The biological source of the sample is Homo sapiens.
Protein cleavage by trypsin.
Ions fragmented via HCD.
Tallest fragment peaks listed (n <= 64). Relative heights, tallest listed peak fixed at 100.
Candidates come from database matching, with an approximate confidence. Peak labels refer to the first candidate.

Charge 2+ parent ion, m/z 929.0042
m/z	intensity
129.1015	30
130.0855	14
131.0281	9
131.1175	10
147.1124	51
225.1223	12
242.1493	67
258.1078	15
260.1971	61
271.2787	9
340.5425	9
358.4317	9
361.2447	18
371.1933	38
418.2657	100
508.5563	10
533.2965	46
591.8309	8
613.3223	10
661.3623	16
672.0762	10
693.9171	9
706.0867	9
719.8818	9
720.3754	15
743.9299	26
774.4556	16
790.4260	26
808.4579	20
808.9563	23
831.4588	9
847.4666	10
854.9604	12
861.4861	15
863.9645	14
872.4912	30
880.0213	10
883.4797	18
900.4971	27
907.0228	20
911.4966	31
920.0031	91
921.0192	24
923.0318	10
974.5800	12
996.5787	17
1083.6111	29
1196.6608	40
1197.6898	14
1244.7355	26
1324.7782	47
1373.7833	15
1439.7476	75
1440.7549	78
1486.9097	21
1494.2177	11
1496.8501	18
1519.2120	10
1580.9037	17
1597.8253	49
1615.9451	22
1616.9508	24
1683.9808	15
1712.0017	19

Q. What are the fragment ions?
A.
- y1-H2O, 129.1015
- y1-NH3, 130.0855
- y1, 147.1124
- b2-NH3, 225.1223
- b2, 242.1493
- internal QE, 258.1078
- y2, 260.1971
- y3, 361.2447
- b3, 371.1933
- y4, 418.2657
- y5, 533.2965
- b5, 613.3223
- y6, 661.3623
- b12++, 720.3754
- y15-NH3++, 863.9645
- b7, 883.4797
- prec-H2O++, 920.0031
- b10, 1196.6608
- b12, 1439.7476
- b12 isotope, 1440.7549
- b14, 1597.8253

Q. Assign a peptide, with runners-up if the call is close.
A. LQELENRLSLQDGTLK (confidence 0.99)

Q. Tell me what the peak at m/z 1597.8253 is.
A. Peak at m/z 1597.8253, assigned b14: the first 14 residues (LQELENRLSLQDGT), charge 1+.

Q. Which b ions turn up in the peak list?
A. b2, b3, b5, b7, b10, b12 and b14.

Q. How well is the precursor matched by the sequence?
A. The theoretical m/z is 929.0074, which gives an error of -3.5 ppm.

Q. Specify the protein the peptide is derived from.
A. Nesprin-2 (SYNE2, Q8WXH0), residues 2292 to 2307.